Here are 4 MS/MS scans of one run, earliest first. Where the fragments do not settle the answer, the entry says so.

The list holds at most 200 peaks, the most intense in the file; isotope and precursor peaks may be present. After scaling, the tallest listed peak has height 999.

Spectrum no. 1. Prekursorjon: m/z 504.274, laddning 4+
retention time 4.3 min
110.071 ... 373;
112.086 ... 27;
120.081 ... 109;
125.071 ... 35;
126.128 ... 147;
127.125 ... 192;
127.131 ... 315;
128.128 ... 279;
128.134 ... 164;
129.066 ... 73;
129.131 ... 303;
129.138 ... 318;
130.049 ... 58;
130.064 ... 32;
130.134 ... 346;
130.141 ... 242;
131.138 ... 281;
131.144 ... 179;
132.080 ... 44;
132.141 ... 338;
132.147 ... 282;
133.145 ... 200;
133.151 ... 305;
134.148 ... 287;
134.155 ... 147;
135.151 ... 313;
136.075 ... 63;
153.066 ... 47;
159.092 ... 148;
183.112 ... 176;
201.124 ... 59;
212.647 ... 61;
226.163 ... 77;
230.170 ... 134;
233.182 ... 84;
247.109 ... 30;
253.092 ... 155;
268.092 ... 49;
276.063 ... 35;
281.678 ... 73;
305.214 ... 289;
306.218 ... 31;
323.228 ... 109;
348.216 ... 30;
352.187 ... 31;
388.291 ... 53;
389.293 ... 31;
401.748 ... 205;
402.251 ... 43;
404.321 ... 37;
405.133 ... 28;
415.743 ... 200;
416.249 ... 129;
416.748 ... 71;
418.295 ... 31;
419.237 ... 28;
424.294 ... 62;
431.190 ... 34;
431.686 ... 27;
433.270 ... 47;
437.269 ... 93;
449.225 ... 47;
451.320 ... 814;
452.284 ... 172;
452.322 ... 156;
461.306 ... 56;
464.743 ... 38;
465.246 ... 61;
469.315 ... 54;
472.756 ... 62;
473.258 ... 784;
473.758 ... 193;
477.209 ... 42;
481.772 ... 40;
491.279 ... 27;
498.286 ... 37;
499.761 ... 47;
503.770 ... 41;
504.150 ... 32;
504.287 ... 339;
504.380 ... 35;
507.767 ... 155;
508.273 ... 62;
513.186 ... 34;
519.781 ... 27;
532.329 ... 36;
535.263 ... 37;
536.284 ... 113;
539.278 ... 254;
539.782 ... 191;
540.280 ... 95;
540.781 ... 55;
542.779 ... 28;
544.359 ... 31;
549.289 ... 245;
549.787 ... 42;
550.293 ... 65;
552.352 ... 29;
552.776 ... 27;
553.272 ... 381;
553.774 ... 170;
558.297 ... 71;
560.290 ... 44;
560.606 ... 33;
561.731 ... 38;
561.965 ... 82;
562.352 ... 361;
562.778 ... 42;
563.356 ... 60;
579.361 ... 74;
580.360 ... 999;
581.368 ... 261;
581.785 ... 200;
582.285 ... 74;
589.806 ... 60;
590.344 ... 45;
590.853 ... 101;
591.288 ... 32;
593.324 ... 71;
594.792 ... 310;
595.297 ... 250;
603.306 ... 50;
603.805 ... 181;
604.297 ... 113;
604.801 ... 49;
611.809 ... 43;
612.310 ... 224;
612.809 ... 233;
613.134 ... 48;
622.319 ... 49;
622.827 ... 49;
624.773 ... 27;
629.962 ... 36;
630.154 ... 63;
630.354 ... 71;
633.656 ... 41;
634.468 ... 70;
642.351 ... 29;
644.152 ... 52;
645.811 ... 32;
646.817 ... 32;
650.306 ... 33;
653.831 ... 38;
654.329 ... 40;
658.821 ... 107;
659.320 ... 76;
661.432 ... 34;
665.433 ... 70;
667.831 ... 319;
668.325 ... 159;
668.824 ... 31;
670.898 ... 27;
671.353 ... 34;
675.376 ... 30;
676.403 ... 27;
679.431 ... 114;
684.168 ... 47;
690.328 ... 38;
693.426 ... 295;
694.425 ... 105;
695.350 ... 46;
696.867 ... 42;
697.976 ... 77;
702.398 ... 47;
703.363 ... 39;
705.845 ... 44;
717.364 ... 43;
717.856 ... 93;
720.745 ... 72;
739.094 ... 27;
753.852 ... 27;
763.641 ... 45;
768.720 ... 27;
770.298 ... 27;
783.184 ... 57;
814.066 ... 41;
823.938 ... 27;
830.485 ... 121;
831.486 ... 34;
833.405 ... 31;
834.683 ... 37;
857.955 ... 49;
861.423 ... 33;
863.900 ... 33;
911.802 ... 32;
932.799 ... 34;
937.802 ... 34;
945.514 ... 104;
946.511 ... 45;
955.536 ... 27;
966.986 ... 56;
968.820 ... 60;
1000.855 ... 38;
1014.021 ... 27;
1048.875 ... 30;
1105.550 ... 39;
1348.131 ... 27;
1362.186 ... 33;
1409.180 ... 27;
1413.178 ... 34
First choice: (+304.21)-FQLHDC(+57.02)TQVEK(+304.21) at M+1
Match probability: 99%
PTMs: a TMTpro tag on the N-terminus, carbamidomethylation on C6 and a TMTpro tag on K11
Chemical formula: C76[13C]14H143N19[15N]4O26S
Share of listed intensity explained: 61%
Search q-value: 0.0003
Order not shown by the fragments: Q2-L3
Peaks accounted for: y2 at 580.360; y1 at 451.320; b5 2+ at 473.258; b6 2+ at 553.272; immonium H at 110.071; y2-H2O at 562.352; reporter ion at 130.134; reporter ion at 132.141; b8 2+ at 667.831; reporter ion at 129.138; reporter ion at 127.131; reporter ion at 135.151; b7-H2O 2+ at 594.792; reporter ion at 133.151; reporter ion at 129.131; b3 at 693.426; tag ion at 305.214; reporter ion at 134.148; reporter ion at 132.147; reporter ion at 131.138; reporter ion at 128.128; y2 isotope at 581.368; b7-H2O 2+ isotope at 595.297; reporter ion at 130.141; b4 2+ at 415.743; reporter ion at 133.145; b5 2+ isotope at 473.758; reporter ion at 127.125; b7 2+ at 603.805; reporter ion at 131.144; b1 at 452.284; b6 2+ isotope at 553.774; reporter ion at 128.134; y1 isotope at 452.322; int HD at 253.092; reporter ion at 126.128; reporter ion at 134.155; b4 2+ isotope at 416.249; b4 at 830.485; y3 at 679.431; immonium F at 120.081; b8-H2O 2+ at 658.821; b3 isotope at 694.425; b5 at 945.514; y1 2+ at 226.163; b8-H2O 2+ isotope at 659.320; y2-H2O 2+ at 281.678; b4 2+ 2nd isotope at 416.748; a3 at 665.433; a1 at 424.294; b5-NH3 2+ isotope at 465.246; y2-H2O isotope at 563.356; prec-NH3 4+ at 499.761; b5 isotope at 946.511; b9 2+ at 717.364; b6 at 1105.550; b5-NH3 2+ at 464.743; int DC(+57.02) at 276.063; y3-H2O at 661.432; b4 isotope at 831.486; tag ion isotope at 306.218; a2 at 552.352; b3-NH3 at 676.403

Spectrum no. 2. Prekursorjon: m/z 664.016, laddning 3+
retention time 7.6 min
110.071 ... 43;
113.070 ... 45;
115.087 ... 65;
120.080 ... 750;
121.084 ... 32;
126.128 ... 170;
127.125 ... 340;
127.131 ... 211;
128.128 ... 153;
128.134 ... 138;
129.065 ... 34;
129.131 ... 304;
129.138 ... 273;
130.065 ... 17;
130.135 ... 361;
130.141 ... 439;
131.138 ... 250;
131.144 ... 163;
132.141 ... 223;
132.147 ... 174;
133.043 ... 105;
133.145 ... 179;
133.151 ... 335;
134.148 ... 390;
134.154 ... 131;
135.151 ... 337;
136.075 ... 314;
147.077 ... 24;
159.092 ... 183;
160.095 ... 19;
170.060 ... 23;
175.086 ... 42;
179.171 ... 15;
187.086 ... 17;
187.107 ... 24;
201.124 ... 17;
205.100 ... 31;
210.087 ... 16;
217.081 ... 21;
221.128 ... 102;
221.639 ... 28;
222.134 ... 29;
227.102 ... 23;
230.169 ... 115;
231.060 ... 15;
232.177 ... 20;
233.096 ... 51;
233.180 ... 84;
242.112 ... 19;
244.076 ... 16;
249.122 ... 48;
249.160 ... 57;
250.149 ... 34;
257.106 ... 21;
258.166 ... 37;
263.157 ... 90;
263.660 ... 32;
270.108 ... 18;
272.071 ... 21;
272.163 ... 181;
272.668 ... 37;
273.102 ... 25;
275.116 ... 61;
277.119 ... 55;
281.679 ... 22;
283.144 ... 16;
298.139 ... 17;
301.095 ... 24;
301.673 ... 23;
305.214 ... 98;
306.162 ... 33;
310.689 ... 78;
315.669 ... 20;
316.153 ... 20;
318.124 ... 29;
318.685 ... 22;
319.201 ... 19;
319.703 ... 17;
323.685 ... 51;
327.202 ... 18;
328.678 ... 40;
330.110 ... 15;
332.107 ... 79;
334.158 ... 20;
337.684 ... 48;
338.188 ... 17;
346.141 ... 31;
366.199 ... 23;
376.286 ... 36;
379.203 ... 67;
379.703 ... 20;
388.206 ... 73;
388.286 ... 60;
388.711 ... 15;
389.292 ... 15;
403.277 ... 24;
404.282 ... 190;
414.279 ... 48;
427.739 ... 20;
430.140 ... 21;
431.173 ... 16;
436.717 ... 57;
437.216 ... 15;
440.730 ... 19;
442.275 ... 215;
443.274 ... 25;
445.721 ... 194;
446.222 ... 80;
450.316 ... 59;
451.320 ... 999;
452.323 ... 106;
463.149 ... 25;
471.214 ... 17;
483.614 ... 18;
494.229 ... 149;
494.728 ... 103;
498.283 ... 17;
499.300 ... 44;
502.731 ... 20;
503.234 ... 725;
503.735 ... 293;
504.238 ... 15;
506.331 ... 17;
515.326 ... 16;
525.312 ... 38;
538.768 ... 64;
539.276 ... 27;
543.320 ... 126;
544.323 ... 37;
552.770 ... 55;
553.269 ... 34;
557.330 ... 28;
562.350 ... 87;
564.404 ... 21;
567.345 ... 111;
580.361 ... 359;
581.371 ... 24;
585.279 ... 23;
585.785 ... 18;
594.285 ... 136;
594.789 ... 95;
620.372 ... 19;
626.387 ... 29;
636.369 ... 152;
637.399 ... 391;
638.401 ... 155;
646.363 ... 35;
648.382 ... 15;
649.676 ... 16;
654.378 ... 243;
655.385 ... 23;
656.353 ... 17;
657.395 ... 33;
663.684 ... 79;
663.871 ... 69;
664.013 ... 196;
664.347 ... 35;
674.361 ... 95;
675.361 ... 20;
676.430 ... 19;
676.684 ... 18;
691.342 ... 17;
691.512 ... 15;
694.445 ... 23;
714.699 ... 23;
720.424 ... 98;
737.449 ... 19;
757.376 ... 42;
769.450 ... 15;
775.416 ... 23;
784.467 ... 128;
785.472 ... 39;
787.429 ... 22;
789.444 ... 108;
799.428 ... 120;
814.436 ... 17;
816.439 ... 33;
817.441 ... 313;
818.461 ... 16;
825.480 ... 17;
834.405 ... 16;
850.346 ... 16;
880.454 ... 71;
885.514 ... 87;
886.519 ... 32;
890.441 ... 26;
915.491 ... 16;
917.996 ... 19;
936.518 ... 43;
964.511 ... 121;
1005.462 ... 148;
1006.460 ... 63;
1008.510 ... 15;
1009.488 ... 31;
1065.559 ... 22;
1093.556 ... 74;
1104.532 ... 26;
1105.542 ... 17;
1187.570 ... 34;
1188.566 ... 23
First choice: (+304.21)-VYSYFEC(+57.02)REK(+304.21) at M+1
Match probability: 99%
PTMs: a TMTpro tag on the N-terminus, carbamidomethylation on C7 and a TMTpro tag on K10
Chemical formula: C78[13C]14H139N17[15N]4O25S
Share of listed intensity explained: 54%
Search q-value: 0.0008
Order not shown by the fragments: C7-R8
Peaks accounted for: y1 at 451.320; immonium F at 120.080; reporter ion at 130.141; reporter ion at 134.148; reporter ion at 130.135; y2 at 580.361; reporter ion at 127.125; reporter ion at 135.151; reporter ion at 133.151; immonium Y at 136.075; b4 at 817.441; reporter ion at 129.131; reporter ion at 129.138; reporter ion at 131.138; b3 at 654.378; reporter ion at 132.141; reporter ion at 127.131; prec 3+ isotope at 664.013; b1 at 404.282; reporter ion at 133.145; reporter ion at 132.147; reporter ion at 126.128; reporter ion at 131.144; reporter ion at 128.128; b3-H2O at 636.369; reporter ion at 128.134; reporter ion at 134.154; b5 at 964.511; b4-H2O at 799.428; b2 at 567.345; a4 at 789.444; y1 isotope at 452.323; immonium C(cam) at 133.043; tag ion at 305.214; y2-H2O at 562.350; prec 3+ at 663.684; b6 at 1093.556; a5 at 936.518; a1 at 376.286; prec 3+ 2nd isotope at 664.347; immonium F isotope at 121.084; a3 at 626.387; b3 isotope at 655.385; a6 at 1065.559; y2-H2O 2+ at 281.679; y5-NH3 at 1008.510

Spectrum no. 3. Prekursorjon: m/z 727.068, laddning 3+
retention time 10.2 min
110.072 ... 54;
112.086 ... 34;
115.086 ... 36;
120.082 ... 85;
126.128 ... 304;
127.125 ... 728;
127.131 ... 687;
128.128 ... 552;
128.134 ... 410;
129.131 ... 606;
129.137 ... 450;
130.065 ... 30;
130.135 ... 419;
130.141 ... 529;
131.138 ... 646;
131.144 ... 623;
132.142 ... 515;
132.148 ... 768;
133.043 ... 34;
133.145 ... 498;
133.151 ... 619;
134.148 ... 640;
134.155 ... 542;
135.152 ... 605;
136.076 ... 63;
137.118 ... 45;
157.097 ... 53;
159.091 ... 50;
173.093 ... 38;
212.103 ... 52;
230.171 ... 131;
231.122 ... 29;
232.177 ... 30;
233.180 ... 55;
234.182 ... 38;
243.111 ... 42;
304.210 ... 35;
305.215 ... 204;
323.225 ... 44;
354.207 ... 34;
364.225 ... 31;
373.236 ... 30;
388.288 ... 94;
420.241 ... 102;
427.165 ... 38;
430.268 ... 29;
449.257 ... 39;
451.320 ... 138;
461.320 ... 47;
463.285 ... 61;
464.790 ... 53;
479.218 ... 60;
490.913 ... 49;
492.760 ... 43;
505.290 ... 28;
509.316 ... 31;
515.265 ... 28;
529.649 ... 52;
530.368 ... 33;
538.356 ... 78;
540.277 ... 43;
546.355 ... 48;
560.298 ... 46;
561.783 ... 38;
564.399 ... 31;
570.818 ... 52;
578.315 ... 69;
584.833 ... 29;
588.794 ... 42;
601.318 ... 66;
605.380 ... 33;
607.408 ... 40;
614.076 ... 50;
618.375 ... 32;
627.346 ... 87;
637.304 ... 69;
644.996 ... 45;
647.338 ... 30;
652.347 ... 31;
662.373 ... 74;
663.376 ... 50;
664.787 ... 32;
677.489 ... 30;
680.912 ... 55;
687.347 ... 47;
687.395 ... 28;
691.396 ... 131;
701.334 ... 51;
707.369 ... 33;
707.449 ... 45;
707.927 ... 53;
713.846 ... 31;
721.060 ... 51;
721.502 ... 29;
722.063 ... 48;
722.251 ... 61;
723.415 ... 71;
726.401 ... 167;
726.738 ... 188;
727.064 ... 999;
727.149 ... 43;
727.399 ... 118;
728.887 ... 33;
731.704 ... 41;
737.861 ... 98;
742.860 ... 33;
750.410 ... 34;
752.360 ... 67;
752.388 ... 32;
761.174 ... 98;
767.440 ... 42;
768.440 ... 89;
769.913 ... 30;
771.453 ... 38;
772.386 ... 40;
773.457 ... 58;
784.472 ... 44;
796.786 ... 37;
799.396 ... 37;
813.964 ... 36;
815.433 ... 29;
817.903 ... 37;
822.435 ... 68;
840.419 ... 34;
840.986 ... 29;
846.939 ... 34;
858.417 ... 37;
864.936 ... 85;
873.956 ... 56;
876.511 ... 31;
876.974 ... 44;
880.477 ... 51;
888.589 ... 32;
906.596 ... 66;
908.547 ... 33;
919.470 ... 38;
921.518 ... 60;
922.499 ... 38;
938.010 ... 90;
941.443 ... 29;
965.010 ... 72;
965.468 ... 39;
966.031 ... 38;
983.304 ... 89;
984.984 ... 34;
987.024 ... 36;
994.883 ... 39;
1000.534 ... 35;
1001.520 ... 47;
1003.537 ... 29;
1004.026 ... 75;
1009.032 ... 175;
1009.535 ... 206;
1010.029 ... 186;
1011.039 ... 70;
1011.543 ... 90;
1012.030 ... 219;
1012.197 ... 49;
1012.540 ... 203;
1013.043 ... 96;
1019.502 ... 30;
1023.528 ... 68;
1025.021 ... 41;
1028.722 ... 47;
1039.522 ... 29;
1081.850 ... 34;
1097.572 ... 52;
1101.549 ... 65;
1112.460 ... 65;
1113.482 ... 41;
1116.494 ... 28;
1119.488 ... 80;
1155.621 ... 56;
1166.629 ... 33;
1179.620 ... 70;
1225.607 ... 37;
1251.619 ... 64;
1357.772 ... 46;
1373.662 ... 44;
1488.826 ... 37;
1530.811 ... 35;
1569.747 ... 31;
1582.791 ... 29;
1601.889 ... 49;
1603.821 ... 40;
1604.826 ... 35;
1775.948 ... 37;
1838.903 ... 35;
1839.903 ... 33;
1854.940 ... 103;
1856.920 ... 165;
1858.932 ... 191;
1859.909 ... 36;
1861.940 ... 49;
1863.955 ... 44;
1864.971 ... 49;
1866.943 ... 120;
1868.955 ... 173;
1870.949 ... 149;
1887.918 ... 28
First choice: (+304.21)-DASLMVTNDGATILK(+304.21) + a sodium ion in place of a proton (+21.982 Da) (site open)
Match probability: 40%
Peaks accounted for: prec 3+ at 727.064; reporter ion at 132.148; reporter ion at 127.125; reporter ion at 127.131; reporter ion at 131.138; reporter ion at 134.148; reporter ion at 131.144; reporter ion at 133.151; reporter ion at 129.131; reporter ion at 135.152; reporter ion at 128.128; reporter ion at 134.155; reporter ion at 130.141; reporter ion at 132.142; reporter ion at 133.145; reporter ion at 129.137; reporter ion at 130.135; reporter ion at 128.134; reporter ion at 126.128; tag ion at 305.215; y1 at 451.320; b4 at 691.396; prec 3+ isotope at 727.399; b1 at 420.241; b3 at 578.315; b5 at 822.435; y6 at 906.596; a2 at 463.285; b6 at 921.518; y8-NH3 2+ at 570.818; y14 2+ at 880.477; prec-H2O 3+ at 721.060; y12 at 1601.889; b3-H2O at 560.298; y10 at 1357.772; y11 at 1488.826; y6-H2O at 888.589; y2 at 564.399; y3 at 677.489

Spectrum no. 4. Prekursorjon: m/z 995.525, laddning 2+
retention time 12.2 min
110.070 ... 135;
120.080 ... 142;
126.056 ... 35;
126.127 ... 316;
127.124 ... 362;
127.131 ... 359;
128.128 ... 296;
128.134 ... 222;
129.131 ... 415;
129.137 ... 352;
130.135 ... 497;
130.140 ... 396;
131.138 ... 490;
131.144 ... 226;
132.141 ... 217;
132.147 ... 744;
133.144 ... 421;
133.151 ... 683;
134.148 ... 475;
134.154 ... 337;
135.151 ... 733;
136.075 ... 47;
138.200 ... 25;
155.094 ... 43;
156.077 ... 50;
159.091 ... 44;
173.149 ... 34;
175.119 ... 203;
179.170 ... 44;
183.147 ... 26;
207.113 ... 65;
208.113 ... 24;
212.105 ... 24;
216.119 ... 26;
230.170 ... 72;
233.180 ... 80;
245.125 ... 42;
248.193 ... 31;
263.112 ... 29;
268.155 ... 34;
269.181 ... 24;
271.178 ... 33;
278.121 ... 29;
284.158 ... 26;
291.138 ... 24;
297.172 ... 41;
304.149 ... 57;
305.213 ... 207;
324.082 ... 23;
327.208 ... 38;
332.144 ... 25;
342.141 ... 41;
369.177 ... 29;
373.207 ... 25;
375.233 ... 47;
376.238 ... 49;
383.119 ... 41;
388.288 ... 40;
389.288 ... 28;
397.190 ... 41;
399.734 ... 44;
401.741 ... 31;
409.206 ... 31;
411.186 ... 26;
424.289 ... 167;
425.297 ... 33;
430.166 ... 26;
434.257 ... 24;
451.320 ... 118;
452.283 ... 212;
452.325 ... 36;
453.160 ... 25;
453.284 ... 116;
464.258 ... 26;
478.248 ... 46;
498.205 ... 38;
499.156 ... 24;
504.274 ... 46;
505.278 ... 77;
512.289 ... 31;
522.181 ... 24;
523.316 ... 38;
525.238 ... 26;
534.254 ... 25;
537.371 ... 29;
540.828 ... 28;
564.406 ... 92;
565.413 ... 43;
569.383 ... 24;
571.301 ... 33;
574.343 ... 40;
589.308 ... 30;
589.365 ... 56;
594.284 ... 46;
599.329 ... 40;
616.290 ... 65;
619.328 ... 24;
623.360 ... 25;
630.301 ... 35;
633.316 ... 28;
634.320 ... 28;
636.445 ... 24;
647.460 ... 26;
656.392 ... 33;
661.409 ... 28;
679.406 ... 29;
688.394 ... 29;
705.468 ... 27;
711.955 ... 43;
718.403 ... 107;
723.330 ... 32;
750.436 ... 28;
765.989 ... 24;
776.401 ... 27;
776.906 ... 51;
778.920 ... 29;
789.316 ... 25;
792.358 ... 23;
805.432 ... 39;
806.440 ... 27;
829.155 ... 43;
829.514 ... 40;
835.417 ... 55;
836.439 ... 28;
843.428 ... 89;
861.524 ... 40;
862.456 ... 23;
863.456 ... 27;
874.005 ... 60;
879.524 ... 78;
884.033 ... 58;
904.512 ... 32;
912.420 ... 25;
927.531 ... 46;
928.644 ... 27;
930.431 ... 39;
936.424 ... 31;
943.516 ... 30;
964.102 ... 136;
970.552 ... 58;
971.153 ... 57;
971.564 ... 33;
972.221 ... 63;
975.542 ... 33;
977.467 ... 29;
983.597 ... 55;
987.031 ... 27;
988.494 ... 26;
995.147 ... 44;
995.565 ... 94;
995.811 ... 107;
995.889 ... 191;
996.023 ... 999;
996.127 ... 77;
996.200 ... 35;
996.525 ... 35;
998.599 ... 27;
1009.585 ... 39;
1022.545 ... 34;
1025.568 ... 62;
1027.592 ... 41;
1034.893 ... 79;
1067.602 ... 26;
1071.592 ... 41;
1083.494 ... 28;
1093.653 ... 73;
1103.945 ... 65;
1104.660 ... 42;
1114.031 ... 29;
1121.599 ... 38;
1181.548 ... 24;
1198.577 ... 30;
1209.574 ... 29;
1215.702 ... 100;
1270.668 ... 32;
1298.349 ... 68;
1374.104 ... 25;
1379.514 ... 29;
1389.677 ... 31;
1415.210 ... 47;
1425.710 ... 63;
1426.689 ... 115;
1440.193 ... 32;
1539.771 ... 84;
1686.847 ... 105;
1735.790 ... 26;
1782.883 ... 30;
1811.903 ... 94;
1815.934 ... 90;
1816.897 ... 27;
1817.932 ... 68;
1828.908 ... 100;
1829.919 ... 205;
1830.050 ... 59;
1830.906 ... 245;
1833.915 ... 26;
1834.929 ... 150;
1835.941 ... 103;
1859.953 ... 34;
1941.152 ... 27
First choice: (+304.21)-FIGGLSFETTEESLR
Match probability: 99%
PTMs: a TMTpro tag on the N-terminus
Chemical formula: C83[13C]7H141N19[15N]2O29
Share of listed intensity explained: 52%
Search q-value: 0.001
Peptide ends: one end was not made by the enzyme
Order not shown by the fragments: I2-G4, L5-S6, F7-E8, S13-L14
Peaks accounted for: reporter ion at 132.147; reporter ion at 135.151; reporter ion at 133.151; reporter ion at 130.135; reporter ion at 131.138; reporter ion at 134.148; reporter ion at 133.144; reporter ion at 129.131; reporter ion at 130.140; reporter ion at 127.124; reporter ion at 127.131; reporter ion at 129.137; reporter ion at 134.154; reporter ion at 126.127; reporter ion at 128.128; reporter ion at 131.144; reporter ion at 128.134; reporter ion at 132.141; b1 at 452.283; tag ion at 305.213; y1 at 175.119; a1 at 424.289; immonium F at 120.080; b1 isotope at 453.284; b14 at 1815.934; b6 at 879.524; y5-NH3 at 616.290; y7 at 835.417; y3 at 375.233; y4 at 504.274; b6-H2O at 861.524; a1 isotope at 425.297; y2-NH3 at 271.178; y7-H2O 2+ at 409.206; b4 at 679.406; a2 at 537.371; y5 at 633.316; int ETT at 332.144

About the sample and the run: Sample source (organism): Homo sapiens. Urea lysis, LysC/trypsin digestion, HLB desalting, TMT labelling with a pooled internal standard per batch, high-pH reversed-phase offline fractionation, nano C18 180-min gradient, data-dependent HCD MS/MS on Orbitrap Astral. Sample conditions: run type: fraction series; material: spinal cord tissue; extract: high-pH reversed-phase peptide fraction; fraction: 87. Protease used: trypsin. Fragmentation by HCD; spectra measured on Orbitrap Astral.